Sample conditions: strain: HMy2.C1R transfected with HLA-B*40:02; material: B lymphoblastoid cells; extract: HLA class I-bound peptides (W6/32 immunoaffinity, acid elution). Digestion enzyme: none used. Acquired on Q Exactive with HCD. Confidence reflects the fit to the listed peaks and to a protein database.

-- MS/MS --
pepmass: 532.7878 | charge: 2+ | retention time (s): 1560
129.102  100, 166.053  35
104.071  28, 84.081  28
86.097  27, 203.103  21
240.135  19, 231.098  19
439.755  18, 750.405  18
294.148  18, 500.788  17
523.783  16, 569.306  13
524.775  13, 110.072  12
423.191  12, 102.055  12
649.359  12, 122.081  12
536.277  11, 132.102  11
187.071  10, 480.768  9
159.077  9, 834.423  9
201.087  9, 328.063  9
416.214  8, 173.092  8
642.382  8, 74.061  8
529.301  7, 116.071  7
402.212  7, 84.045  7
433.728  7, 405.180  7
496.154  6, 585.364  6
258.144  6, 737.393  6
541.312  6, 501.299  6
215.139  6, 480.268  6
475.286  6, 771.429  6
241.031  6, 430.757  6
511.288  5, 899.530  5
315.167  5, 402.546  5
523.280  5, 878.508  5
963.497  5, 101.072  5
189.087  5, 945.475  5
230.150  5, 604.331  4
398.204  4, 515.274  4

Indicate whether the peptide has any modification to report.
Yes. Modification(s): oxidation on M9.

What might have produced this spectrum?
{"GEKTLIEKM(ox)": "99%"}

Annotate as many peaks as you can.
166.05 y1, 294.15 y2, 423.19 y3, 536.28 y4, 649.36 y5, 750.41 y6, 878.51 y7, 439.76 y7(2+), 187.07 b2, 315.17 b3, 416.21 b4, 529.30 b5, 642.38 b6, 771.43 b7, 230.15 y2-CH4SO, 405.18 y3-H2O, 585.36 y5-CH4SO, 398.20 b4-H2O, 511.29 b5-H2O, 159.08 a2, 500.79 precursor-CH4SO(2+), 523.78 precursor-H2O(2+), 74.06 imm T, 84.05 imm E-H2O, 84.08 imm K-NH3, 86.10 imm L/I, 102.06 imm E

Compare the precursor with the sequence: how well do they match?
The m/z calculates to 532.7864, so the error is +2.5 ppm.

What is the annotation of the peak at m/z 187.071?
Peak m/z 187.071 -> b2: the first 2 residues (GE), charge 1+.